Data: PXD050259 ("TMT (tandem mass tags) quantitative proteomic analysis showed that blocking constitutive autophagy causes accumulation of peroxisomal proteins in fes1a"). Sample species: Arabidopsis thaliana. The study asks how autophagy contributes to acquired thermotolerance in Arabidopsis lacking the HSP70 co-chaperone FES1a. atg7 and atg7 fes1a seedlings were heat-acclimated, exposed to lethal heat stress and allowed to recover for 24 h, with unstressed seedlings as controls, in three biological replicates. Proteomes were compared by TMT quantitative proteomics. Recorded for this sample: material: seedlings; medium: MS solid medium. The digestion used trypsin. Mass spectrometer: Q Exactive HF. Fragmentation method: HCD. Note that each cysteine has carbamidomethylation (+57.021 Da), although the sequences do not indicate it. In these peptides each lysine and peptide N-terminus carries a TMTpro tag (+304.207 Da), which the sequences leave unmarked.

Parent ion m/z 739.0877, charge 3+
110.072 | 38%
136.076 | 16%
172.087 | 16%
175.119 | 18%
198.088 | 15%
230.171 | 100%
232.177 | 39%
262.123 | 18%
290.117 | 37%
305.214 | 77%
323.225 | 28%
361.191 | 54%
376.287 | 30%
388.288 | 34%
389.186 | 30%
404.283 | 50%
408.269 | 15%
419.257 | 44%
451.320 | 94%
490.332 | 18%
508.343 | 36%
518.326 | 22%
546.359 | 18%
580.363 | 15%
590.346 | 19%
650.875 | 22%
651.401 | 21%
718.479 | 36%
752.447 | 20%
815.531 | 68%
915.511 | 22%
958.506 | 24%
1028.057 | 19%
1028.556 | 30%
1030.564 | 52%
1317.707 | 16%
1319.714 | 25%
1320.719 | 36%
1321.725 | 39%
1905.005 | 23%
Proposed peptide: VGEYKDYTAEK, probability 99%
Elemental formula: C82[13C]21H162N16[15N]6O30; Theoretical neutral mass: 2214.2354 Da; Precursor mass error: +2.7 ppm; Explained intensity: 29%; Cleavages seen: 7 of 10
Labelled peaks: imm(Y) = 136.08 | cleaved tag = 305.21 | a1+ = 376.29 | b1+ = 404.28 | y1+ = 451.32 | y2+ = 580.36 | b3+ = 590.35 | b6++ = 650.88 | y3+ = 651.40 | y4+ = 752.45 | y5+ = 915.51